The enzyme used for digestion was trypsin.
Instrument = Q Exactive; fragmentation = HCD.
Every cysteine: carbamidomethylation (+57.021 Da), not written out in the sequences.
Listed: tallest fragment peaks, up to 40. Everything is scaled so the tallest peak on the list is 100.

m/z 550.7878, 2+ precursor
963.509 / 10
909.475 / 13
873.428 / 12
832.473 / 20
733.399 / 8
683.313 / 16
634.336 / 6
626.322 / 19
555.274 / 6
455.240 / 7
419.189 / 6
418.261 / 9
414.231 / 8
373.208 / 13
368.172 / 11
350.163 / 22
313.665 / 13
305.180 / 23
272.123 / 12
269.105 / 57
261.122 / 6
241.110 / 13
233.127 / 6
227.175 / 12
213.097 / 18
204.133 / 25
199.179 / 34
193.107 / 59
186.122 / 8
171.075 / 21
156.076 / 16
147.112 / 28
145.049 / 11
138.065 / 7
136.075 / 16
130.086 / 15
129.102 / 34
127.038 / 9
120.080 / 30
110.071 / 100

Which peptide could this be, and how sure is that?
HMVVTDITGK (prob. 99%)

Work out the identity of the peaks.
110.071 imm H, 129.102 y1-H2O, 130.086 y1-NH3, 147.112 y1, 186.122 y2-H2O, 204.133 y2, 241.110 a2, 269.105 b2, 305.180 y3, 350.163 b3-H2O, 368.172 b3, 418.261 y4, 634.336 y6, 683.313 b6, 733.399 y7, 832.473 y8, 963.509 y9